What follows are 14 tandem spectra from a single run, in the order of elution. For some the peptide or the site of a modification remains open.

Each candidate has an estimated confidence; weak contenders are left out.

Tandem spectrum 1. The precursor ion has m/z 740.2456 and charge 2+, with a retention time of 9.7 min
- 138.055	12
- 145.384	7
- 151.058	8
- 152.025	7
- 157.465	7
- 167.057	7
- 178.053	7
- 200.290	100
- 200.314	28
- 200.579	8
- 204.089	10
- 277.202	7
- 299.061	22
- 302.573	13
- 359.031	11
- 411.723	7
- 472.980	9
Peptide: unassigned

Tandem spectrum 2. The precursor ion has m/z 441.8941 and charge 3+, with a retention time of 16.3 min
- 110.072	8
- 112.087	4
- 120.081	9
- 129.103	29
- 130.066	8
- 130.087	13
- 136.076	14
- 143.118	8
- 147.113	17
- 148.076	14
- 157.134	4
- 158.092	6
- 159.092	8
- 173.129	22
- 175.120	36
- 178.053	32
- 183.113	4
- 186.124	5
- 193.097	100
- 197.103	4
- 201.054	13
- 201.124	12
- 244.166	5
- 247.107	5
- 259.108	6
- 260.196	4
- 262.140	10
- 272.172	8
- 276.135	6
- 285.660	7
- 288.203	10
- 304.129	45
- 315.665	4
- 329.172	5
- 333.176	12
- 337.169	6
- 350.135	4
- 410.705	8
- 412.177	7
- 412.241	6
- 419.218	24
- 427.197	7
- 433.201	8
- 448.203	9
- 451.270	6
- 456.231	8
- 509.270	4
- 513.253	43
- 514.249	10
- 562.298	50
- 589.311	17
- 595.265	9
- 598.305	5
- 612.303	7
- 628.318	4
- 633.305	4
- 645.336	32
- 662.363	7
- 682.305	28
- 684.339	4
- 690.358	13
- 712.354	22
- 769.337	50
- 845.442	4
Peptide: GRPTWNVGGSHR
Confidence: probable
Could also be: n/a
Labelled peaks: y5+ (513.253), y1+ (175.120), b6+ (712.354), H immonium (110.072), W immonium (159.092), y4+ (456.231), y1-NH3+ (158.092), b5+ (598.305), R-NH3 immonium (112.087), b2-NH3+ (197.103)
Further peaks fit a co-eluting peptide: ISSFDADK (2+, m/z 441.71): y1+ (147.113), b2+ (201.124), y2+ (262.140), y3+ (333.176), y4+ (448.203), y6+ (682.305), y7+ (769.337)

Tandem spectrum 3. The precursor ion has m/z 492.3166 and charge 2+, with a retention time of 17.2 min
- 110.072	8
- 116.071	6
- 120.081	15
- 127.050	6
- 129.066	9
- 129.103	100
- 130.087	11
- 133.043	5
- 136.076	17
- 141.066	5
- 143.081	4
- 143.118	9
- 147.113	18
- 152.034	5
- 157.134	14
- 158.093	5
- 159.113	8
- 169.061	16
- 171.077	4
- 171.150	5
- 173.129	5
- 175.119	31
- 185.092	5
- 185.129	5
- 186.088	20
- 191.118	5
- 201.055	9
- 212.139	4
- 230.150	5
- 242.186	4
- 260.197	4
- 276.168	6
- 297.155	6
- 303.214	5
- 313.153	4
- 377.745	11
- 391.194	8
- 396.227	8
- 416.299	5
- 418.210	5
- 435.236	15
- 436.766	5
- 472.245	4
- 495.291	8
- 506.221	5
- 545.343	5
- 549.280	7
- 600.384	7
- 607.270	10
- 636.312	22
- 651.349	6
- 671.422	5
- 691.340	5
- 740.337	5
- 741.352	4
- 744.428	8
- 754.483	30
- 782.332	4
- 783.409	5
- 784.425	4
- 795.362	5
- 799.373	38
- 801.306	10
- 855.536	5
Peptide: KTPAQVVLK
Confidence: likely
Could also be: n/a
Labelled peaks: y1-H2O+ (129.103), y7+ (754.483), y1+ (147.113), y1-NH3+ (130.087), y7++ (377.745), b2+ (230.150), y8+ (855.536), y2+ (260.197), b2-H2O+ (212.139), y2-H2O+ (242.186)

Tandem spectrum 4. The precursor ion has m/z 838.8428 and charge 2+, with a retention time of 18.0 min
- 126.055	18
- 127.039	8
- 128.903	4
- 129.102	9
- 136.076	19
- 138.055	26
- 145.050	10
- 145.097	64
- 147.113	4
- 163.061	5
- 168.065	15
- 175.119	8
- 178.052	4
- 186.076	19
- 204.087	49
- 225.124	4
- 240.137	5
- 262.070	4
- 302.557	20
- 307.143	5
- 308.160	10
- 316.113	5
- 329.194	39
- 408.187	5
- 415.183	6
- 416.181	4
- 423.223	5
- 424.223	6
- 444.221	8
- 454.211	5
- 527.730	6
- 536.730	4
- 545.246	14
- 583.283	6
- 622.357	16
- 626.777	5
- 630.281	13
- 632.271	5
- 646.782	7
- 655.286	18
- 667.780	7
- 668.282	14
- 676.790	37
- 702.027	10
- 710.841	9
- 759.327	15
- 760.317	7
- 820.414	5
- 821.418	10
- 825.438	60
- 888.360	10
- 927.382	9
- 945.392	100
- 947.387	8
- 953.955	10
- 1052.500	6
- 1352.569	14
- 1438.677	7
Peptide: no peptide assigned

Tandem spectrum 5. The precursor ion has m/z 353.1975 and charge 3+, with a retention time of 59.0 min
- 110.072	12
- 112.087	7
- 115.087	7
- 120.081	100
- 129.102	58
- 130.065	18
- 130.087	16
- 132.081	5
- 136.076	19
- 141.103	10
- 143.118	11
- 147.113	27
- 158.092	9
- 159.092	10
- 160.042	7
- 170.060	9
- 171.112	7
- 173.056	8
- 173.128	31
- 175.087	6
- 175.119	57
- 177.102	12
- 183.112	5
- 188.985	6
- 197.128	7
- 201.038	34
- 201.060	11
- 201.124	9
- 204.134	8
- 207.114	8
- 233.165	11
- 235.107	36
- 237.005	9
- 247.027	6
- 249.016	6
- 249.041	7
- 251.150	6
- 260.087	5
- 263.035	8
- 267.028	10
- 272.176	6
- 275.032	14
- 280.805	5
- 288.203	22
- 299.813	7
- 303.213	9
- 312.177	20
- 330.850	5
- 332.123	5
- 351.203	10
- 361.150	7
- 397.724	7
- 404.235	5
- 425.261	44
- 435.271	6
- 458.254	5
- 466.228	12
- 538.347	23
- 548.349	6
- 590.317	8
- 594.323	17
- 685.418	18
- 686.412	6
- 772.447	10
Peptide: KDEVKPWR
Confidence: possible
Could also be: n/a
Labelled peaks: y1+ (175.119), y5+ (685.418), W immonium (159.092), y1-NH3+ (158.092), R-NH3 immonium (112.087), y3+ (458.254)

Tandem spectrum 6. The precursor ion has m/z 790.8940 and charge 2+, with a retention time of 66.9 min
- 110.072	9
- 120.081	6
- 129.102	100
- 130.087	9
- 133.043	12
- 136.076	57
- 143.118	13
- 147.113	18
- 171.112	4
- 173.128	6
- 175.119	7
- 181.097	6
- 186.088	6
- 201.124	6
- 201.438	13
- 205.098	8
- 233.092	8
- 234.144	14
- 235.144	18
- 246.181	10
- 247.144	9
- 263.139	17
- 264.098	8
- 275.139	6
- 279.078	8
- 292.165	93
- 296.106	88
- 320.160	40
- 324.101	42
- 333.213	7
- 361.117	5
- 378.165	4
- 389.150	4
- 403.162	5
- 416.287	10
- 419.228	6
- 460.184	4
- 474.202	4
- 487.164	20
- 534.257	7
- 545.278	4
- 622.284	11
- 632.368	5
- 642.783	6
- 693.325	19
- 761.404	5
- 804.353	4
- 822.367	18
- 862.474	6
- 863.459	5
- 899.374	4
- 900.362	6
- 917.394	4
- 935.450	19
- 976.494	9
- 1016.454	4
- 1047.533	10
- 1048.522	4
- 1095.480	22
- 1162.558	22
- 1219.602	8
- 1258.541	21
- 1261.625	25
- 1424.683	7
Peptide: unassigned

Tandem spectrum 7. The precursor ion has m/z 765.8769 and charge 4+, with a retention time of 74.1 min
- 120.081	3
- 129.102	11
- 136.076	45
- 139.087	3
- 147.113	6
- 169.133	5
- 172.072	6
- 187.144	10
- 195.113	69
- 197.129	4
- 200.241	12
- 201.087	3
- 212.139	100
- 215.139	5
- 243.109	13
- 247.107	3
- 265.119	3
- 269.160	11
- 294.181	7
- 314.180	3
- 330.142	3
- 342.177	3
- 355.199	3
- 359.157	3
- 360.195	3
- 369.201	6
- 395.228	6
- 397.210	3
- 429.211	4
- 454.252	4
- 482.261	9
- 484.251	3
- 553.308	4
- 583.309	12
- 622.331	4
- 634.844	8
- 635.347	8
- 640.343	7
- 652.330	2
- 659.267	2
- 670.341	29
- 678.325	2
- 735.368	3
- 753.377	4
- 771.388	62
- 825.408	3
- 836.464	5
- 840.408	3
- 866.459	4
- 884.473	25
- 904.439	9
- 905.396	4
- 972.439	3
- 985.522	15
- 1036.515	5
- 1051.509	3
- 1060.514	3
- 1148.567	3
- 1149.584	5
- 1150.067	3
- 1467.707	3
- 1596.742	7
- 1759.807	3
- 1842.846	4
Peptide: unidentified

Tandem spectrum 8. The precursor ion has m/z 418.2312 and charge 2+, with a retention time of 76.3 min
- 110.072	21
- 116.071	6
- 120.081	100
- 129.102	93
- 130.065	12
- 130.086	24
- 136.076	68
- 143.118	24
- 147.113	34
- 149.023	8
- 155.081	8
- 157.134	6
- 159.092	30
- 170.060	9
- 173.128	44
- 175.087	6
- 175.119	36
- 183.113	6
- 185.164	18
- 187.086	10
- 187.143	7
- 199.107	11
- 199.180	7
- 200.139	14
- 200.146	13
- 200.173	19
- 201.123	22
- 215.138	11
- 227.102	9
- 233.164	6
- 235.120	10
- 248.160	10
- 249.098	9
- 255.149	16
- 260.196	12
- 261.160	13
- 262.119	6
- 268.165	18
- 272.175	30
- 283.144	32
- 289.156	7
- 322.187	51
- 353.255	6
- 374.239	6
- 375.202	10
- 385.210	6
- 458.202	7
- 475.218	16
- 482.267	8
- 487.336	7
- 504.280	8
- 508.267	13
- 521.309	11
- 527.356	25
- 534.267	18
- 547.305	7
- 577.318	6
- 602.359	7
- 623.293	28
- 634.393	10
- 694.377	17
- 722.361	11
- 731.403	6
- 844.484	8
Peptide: unassigned

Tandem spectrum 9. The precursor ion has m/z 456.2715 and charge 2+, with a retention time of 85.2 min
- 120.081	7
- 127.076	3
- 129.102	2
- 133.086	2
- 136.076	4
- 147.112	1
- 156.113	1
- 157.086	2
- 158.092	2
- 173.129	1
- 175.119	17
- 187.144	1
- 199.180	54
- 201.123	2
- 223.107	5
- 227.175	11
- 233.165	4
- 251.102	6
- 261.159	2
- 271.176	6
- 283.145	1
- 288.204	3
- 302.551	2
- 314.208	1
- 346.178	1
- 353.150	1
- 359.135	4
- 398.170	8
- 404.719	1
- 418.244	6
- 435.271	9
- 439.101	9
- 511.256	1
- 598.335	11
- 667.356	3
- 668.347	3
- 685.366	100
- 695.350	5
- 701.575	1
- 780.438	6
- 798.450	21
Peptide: LLSYFIR
Confidence: probable
Could also be: n/a
Labelled peaks: y5+ (685.366), a2+ (199.180), y6+ (798.450), y1+ (175.119), y4+ (598.335), b2+ (227.175), y3+ (435.271), int SYF (398.170), F immonium (120.081), int SY (251.102), y2-NH3+ (271.176), y3-NH3+ (418.244), y6-H2O+ (780.438), int SY-CO (223.107), Y immonium (136.076), int FI-CO (233.165), y2+ (288.204), y5-NH3+ (668.347), y5-H2O+ (667.356), int FI (261.159), y1-NH3+ (158.092), int LS (201.123), int LSYF (511.256), int LS-CO (173.129), b3+ (314.208)

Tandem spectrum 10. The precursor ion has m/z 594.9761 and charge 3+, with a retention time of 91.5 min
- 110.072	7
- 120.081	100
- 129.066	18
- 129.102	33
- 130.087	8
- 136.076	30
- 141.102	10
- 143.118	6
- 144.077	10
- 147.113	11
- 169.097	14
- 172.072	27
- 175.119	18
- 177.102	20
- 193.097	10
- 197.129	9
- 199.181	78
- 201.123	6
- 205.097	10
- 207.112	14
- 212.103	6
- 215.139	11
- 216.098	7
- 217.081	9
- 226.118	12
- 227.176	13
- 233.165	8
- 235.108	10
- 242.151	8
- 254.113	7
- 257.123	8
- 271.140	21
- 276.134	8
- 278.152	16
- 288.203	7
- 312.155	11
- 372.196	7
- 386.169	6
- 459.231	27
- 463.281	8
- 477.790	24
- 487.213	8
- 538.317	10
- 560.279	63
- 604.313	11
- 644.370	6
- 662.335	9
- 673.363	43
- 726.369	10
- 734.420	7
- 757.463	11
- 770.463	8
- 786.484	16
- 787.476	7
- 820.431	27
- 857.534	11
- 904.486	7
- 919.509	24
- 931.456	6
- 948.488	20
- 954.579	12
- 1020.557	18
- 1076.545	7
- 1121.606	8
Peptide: unknown

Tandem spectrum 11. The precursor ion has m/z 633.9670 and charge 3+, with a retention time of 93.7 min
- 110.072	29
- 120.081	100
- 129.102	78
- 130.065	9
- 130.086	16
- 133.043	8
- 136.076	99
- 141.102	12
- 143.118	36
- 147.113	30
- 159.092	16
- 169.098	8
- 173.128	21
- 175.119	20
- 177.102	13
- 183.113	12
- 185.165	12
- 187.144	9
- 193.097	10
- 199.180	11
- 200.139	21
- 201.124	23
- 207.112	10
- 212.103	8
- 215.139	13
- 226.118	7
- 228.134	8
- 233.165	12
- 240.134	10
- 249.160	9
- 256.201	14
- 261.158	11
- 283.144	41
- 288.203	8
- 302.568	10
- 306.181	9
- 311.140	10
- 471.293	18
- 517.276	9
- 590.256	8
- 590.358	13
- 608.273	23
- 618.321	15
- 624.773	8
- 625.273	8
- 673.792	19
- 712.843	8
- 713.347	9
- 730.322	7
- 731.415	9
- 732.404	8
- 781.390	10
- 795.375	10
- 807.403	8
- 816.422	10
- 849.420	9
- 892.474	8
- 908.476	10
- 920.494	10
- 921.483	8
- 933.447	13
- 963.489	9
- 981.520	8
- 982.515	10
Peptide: no peptide assigned

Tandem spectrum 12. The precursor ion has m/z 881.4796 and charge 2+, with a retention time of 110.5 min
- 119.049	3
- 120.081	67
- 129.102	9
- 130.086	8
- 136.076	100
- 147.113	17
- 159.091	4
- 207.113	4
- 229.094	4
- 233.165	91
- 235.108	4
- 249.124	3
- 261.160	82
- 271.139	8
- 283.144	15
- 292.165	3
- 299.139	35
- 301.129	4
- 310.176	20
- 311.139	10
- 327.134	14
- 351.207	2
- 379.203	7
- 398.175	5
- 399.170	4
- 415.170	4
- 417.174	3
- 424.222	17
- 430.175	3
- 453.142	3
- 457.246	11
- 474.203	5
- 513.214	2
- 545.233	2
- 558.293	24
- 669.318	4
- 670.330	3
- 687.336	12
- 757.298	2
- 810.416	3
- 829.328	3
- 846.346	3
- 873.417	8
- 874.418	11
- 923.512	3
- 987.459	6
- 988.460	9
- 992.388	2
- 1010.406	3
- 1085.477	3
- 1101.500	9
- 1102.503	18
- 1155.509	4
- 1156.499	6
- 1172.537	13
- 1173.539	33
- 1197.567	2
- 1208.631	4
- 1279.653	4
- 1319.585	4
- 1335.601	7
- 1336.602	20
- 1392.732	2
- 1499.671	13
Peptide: NGVVIAGDILGSYGSLAR
Confidence: unlikely
Could also be: n/a
Labelled peaks: Y immonium (136.076), b3+ (271.139), y12+ (1208.631), y13+ (1279.653), y8+ (810.416), y9+ (923.512), y14+ (1392.732)
Further peaks fit a co-eluting peptide: LFYYANNWETFYK (2+, m/z 879.91): y1+ (147.113), b2+ (261.160), y2+ (310.176), b3+ (424.222), y3+ (457.246), y4+ (558.293), y5+ (687.336), y6+ (873.417), y7+ (987.459), y8+ (1101.500), y9+ (1172.537), y10+ (1335.601)

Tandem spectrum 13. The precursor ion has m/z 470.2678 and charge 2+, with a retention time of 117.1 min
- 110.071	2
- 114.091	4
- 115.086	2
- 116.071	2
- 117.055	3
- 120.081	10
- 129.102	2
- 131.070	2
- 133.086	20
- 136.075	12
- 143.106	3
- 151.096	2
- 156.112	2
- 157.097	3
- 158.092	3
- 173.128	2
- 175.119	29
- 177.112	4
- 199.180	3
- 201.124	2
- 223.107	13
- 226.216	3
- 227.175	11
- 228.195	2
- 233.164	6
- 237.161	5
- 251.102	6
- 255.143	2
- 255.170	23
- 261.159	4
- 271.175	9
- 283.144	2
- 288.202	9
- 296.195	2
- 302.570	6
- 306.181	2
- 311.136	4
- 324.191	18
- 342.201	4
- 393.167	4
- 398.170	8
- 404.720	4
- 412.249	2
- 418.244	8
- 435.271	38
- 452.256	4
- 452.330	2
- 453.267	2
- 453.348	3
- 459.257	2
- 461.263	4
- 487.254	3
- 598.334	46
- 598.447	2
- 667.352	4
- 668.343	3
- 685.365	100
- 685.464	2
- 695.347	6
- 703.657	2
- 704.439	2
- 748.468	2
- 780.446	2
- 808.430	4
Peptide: unidentified

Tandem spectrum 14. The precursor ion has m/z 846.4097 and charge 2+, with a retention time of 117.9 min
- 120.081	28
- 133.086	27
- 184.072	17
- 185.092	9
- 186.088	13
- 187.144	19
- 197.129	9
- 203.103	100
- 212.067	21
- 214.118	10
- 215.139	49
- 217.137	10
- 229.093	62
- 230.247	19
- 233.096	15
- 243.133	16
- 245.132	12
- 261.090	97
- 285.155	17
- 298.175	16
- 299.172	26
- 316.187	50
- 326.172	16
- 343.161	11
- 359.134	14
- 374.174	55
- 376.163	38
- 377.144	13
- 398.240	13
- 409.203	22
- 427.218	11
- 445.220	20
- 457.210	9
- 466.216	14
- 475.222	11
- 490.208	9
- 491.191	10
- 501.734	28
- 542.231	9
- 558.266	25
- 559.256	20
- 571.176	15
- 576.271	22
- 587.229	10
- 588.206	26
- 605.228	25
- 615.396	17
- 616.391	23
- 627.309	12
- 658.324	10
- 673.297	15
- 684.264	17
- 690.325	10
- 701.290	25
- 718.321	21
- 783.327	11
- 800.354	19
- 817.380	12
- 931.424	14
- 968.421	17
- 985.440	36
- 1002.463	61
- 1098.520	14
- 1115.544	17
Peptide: none found

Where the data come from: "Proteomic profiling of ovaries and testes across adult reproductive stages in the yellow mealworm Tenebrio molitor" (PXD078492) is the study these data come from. Source organism: Tenebrio molitor. The study profiles the proteomes of adult yellow mealworm gonads to follow reproductive ageing. Ovaries and testes were taken from one eclosion cohort at 1, 20 and 50 days after eclosion: newly emerged adults, peak oviposition and post-peak. Sample conditions: material: ovary; time: 1 days post-eclosion. The sample was digested using trypsin. Peptides were fragmented with HCD and the spectra were recorded on Q Exactive HF.